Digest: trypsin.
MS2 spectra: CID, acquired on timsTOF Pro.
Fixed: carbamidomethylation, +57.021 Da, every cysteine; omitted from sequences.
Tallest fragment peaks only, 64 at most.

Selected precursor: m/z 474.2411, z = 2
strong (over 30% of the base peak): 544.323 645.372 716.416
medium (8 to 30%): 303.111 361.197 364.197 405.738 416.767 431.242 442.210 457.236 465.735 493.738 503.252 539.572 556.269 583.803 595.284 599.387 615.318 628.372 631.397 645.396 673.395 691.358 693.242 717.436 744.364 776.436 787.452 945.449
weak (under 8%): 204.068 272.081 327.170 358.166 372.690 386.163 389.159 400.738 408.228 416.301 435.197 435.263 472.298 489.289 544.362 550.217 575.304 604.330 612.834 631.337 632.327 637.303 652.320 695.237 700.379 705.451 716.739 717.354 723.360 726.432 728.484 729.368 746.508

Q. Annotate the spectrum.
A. 431.242: y4; 544.323: y5 +L; 645.372: y6 +T; 716.416: y7 +A; 787.452: y8 +A; 303.111: b3 +CAA; 465.735: precursor-NH3++

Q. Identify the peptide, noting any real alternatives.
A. CAATLNAAR (0.99)